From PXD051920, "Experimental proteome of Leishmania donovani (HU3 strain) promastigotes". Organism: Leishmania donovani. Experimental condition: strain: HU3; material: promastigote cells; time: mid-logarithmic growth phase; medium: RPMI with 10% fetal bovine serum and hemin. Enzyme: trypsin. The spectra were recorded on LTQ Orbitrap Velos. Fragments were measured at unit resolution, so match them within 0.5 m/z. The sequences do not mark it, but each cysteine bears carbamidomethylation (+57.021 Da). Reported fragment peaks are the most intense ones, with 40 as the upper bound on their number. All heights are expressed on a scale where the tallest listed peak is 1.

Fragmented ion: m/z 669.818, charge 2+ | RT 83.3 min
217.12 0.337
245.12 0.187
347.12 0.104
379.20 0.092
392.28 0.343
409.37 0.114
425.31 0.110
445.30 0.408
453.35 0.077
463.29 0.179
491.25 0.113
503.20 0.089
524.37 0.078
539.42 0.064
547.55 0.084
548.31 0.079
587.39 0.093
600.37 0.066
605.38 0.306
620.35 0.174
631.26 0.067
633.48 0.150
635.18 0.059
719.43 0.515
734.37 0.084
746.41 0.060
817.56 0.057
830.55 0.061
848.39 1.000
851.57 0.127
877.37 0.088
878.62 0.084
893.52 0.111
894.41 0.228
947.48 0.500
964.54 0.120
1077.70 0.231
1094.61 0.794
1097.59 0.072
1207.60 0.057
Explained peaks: 217.12 [a2]; 245.12 [b2]; 392.28 [b3]; 445.30 [y4]; 463.29 [a4]; 491.25 [b4]; 587.39 [y5-H2O]; 605.38 [y5]; 620.35 [b5]; 719.43 [y6]; 734.37 [b6]; 848.39 [y7]; 877.37 [b7-NH3]; 894.41 [b7]; 947.48 [y8]; 1094.61 [y9]; 1207.60 [y10]
Candidate: MIFVENCPNSK - 0.99
Theoretical neutral mass: 1337.6108 Da | Precursor neutral mass: 1337.621 Da | Residues whose order the peaks leave open: P8-K11